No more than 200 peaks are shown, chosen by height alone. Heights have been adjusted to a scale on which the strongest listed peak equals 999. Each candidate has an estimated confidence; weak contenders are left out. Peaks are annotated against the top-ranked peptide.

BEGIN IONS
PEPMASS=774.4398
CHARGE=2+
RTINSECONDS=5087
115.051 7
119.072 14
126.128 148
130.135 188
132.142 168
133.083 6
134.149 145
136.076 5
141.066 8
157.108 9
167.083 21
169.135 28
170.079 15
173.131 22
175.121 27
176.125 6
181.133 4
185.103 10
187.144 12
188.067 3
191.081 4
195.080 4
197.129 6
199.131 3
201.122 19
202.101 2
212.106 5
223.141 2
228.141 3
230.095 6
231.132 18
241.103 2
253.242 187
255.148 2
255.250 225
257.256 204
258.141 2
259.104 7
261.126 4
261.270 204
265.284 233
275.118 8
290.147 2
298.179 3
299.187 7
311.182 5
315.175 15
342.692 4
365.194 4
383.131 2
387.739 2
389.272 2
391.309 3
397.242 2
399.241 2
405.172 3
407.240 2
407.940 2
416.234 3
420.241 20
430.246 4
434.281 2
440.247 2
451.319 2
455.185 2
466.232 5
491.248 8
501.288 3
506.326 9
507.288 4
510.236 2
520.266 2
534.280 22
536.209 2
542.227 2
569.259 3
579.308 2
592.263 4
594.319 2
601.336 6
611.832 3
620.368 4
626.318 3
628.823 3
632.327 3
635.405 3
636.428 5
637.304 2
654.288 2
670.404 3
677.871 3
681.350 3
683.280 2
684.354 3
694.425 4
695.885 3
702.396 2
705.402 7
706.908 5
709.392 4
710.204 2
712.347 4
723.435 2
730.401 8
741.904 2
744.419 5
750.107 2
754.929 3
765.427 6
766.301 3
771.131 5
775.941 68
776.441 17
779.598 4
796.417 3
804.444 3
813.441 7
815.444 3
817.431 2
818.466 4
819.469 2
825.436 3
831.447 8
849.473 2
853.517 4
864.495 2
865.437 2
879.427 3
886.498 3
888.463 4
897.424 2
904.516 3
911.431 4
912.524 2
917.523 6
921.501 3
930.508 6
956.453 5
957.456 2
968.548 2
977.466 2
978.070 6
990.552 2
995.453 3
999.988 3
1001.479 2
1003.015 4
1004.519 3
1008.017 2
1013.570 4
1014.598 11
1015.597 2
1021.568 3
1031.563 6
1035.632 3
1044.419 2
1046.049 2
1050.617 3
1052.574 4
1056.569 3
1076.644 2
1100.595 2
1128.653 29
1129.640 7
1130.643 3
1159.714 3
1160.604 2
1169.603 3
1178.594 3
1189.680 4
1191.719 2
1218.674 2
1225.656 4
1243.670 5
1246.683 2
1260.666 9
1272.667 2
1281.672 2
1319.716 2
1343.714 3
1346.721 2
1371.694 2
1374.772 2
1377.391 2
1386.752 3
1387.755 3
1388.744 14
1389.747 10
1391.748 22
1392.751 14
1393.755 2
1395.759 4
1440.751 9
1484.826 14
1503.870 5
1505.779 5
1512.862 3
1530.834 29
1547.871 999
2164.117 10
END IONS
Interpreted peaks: 126.128 tag reporter; 130.135 tag reporter; 132.142 tag reporter; 134.149 tag reporter; 157.108 y1-H2O; 175.121 y1; 176.125 y1 13C; 420.241 b1; 534.280 b2; 601.336 y5-NH3; 730.401 b4; 765.427 precursor-H2O^2+; 813.441 b5-H2O; 818.466 y7; 819.469 y7 13C; 831.447 b5; 912.524 b6-H2O; 930.508 b6; 1013.570 b7-H2O; 1014.598 y9; 1015.597 y9 13C; 1031.563 b7; 1128.653 y10; 1243.670 b9-NH3; 1260.666 b9; 1547.871 precursor
Assignment: (tmtpro)-DNPVTVTQTLR (high, 90%)
Elemental formula: C60[13C]7H115N17[15N]2O22 | Calculated mass: 1546.8640 Da | Precursor error: +0.7 ppm | Bond coverage: 8 of 10 | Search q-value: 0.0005

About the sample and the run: Sample source (organism): Cricetulus griseus. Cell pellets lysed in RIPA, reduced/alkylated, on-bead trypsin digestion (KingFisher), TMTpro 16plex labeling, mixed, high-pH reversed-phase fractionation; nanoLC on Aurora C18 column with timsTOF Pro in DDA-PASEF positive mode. Sample conditions: run type: fraction series; strain: CHO-K1 GS; material: cells; extract: tryptic peptides, high pH reversed-phase fraction; fraction: fraction 2. The peptides come from proteins digested with trypsin. Source instrument: timsTOF Pro.